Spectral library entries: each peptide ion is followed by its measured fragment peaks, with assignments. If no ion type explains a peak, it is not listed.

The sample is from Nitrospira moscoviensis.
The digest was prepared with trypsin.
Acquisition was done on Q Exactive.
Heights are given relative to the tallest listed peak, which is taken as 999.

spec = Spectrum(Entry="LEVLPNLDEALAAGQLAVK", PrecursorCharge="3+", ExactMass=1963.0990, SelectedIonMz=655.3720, x=[147.112, 157.132, 185.127, 186.087, 201.123, 211.143, 212.102, 213.160, 215.138, 229.118, 243.133, 245.076, 246.178, 257.123, 299.171, 313.185, 316.110, 317.218, 325.187, 328.161, 342.201, 370.204, 430.303, 440.213, 455.284, 569.257, 615.382, 640.291, 666.383, 686.416, 757.452, 1023.529], I=[241, 94, 242, 104, 125, 84, 299, 71, 255, 96, 999, 90, 166, 116, 71, 70, 90, 225, 261, 140, 609, 112, 146, 323, 95, 263, 524, 206, 105, 552, 423, 125], label=["y1", "int AL-CO", "int AL", "int GQ", "int EV-CO", "int LP", "int PN", "int VL", "a2", "int EV", "b2", "int DE", "y2", "int AGQ", "int GQL", "int QLA", "int DEA", "y3", "int LPN", "int AAGQ", "b3", "int AGQL", "y4", "int PNLD", "b4", "int PNLDE", "y6", "int PNLDEA", "b6", "y7", "y8", "b9"])
P(correct): 99%